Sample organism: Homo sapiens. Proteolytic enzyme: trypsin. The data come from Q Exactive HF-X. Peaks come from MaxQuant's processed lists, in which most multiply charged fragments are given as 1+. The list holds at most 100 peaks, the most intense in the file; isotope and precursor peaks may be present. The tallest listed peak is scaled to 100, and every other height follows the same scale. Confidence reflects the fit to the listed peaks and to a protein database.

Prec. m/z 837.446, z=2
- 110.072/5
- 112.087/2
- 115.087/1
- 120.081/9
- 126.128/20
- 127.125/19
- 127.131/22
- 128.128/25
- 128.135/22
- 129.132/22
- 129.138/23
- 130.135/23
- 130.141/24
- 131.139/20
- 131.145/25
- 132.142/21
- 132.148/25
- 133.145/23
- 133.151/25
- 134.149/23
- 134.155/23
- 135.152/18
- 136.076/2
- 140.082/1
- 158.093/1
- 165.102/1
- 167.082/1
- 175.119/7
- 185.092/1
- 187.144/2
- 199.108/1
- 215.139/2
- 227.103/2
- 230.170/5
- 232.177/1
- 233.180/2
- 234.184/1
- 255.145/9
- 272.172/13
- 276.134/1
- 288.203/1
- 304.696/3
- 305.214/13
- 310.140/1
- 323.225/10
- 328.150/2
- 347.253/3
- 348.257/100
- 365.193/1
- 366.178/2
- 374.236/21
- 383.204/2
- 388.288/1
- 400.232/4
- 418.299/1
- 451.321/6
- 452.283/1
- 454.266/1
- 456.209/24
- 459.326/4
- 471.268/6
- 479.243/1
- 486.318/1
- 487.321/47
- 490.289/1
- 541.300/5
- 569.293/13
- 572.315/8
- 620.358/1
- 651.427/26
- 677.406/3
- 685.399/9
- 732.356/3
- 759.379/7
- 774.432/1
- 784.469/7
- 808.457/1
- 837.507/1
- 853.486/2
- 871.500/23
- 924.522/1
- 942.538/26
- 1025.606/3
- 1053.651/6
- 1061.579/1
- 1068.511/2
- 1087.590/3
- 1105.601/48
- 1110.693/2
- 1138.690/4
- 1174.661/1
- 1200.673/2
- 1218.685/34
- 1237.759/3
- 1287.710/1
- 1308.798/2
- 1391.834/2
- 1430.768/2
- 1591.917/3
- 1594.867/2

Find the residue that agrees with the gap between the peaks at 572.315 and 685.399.
Gap of 113.084 observed, consistent with residue mass 113.084 for leucine or isoleucine (L/I).

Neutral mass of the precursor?
In daltons, 1672.877, from (m/z − 1.00728) × 2.

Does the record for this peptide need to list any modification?
Yes, the peptide has a TMTpro tag on the N-terminus and trioxidation on C1.

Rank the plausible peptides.
#1 [TMTpro]-C[Trioxidation]LYASVLTAQPR (confidence 0.90)

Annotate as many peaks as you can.
immonium R-NH3 = 112.087; tag reporter = 126.128; tag reporter = 127.125; tag reporter = 127.131; tag reporter = 128.128; tag reporter = 128.135; tag reporter = 129.132; tag reporter = 129.138; tag reporter = 130.135; tag reporter = 130.141; tag reporter = 131.139; tag reporter = 131.145; tag reporter = 132.142; tag reporter = 132.148; tag reporter = 133.145; tag reporter = 133.151; tag reporter = 134.149; tag reporter = 134.155; tag reporter = 135.152; immonium Y = 136.076; y1-NH3 = 158.093; y1 = 175.119; int(LT-CO) = 187.144; int(LT) = 215.139; y2-NH3 = 255.145; y2 = 272.172; intact tag = 305.214; y3-NH3 = 383.204; y3 = 400.232; b1 = 456.209; y4 = 471.268; a2 = 541.300; b2 = 569.293; y5 = 572.315; y6 = 685.399; b3 = 732.356; y7 = 784.469; y8-H2O = 853.486; y8 = 871.500; y9-H2O = 924.522; y9 = 942.538; y10-H2O = 1087.590; y10 = 1105.601; y11-H2O = 1200.673; y11 = 1218.685

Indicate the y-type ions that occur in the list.
y1, y2, y3, y4, y5, y6, y7, y8, y9, y10 and y11.